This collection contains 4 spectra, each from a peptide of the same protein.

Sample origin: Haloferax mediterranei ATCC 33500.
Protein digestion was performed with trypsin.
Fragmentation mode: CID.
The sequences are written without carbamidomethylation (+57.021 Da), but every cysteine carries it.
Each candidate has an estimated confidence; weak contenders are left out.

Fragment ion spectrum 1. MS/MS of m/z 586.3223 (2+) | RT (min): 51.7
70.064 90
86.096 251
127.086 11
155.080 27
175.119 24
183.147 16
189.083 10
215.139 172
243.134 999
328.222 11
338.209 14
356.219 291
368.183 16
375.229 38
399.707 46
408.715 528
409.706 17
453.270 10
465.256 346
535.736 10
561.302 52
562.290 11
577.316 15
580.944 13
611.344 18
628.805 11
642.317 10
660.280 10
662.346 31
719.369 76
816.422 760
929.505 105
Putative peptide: LELPGTGETVR, 0.99
Fragment ions: y(1) at 175.119; y(5) at 561.302; y(6) at 662.346; y(7) at 719.369; y(8) at 816.422; y(8)++ at 408.715; y(9) at 929.505; y(9)++ at 465.256; b(2) at 243.134; b(3) at 356.219; b(4) at 453.270; b(6) at 611.344; y(8)-H2O++ at 399.707; b(3)-H2O at 338.209; a(2) at 215.139; a(3) at 328.222; prec-H2O++ at 577.316; internal PG-CO at 127.086; internal PG at 155.080; immonium P at 70.064; immonium L/I at 86.096

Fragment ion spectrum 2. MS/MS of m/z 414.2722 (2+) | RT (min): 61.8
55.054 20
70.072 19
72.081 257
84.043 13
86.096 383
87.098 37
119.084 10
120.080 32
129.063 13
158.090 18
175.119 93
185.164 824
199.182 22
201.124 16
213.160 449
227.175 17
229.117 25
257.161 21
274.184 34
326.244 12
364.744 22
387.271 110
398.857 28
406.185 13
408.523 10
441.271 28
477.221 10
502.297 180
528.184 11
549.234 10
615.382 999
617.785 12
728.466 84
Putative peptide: VIIDLVR, 0.99
Fragment ions: y(1) at 175.119; y(2) at 274.184; y(3) at 387.271; y(4) at 502.297; y(5) at 615.382; y(6) at 728.466; b(2) at 213.160; b(3) at 326.244; b(4) at 441.271; y(1)-NH3 at 158.090; y(2)-NH3 at 257.161; a(2) at 185.164; internal II-CO at 199.182; internal ID-CO at 201.124; internal II at 227.175; internal ID at 229.117; immonium V at 72.081; immonium L/I at 86.096; immonium L/I M+1 at 87.098

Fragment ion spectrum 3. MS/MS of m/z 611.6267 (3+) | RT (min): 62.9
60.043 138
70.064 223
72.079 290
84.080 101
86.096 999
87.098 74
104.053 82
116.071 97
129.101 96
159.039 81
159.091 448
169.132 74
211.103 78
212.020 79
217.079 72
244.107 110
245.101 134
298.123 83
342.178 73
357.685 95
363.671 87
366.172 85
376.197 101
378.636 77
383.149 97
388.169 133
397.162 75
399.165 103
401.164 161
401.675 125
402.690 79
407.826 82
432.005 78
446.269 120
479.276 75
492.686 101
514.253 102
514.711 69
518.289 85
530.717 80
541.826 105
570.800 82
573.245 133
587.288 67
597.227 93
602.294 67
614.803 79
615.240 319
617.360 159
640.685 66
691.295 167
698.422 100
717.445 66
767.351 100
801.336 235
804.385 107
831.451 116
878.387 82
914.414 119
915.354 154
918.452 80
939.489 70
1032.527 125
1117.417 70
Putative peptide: KLFEVVDSGGWSEHNE, 0.90
Fragment ions: y(3) at 399.165; y(5) at 615.240; y(6)++ at 401.164; y(8) at 915.354; y(10) at 1117.417; b(4) at 518.289; b(5) at 617.360; b(7) at 831.451; b(10) at 1032.527; y(5)-H2O at 597.227; y(9)-H2O++ at 492.686; b(6)-H2O at 698.422; internal SE at 217.079; internal GW at 244.107; immonium S at 60.043; immonium V at 72.079; immonium K-NH3 at 84.080; immonium L/I at 86.096; immonium W at 159.091; immonium L/I M+1 at 87.098
Likely also present: MQQGQPMIILGEDSQR/3 at m/z 610.97, with b(5) at 573.245; y(6) at 691.295; b(7) at 801.336; y(7) at 804.385; b(8) at 914.414

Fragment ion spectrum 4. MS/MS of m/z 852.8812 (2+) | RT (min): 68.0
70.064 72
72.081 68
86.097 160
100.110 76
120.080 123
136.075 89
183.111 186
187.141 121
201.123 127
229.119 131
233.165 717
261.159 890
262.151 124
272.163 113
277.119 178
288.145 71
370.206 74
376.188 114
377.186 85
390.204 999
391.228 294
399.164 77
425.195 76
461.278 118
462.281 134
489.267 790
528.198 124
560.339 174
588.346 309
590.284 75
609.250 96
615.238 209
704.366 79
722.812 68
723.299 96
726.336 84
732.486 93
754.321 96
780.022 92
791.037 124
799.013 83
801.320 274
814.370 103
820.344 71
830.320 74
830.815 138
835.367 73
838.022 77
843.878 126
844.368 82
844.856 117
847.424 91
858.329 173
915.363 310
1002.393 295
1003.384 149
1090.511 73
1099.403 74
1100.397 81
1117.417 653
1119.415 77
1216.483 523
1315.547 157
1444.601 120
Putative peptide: LFEVVDSGGWSEHNE, 0.99
Fragment ions: y(3) at 399.164; y(4) at 528.198; y(5) at 615.238; y(6) at 801.320; y(7) at 858.329; y(8) at 915.363; y(9) at 1002.393; y(10) at 1117.417; y(11) at 1216.483; y(12) at 1315.547; y(13) at 1444.601; y(13)++ at 722.812; b(2) at 261.159; b(3) at 390.204; b(4) at 489.267; b(5) at 588.346; b(8) at 847.424; b(10) at 1090.511; y(10)-H2O at 1099.403; y(10)-NH3 at 1100.397; a(2) at 233.165; a(4) at 461.278; prec-H2O++ at 843.878; prec-NH3++ at 844.368; internal EV-CO at 201.123; internal EV at 229.119; internal FE at 277.119; internal FEV at 376.188; immonium V at 72.081; immonium L/I at 86.097; immonium F at 120.080

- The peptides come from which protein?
  DUF2267 domain-containing protein (HFX_1777, I3R5H2).

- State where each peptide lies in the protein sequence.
  LELPGTGETVR (14-24), VIIDLVR (94-100), KLFEVVDSGGWSEHNE (126-141), LFEVVDSGGWSEHNE (127-141).

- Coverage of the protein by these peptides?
  They cover 24% of the protein, 34 of its 141 residues.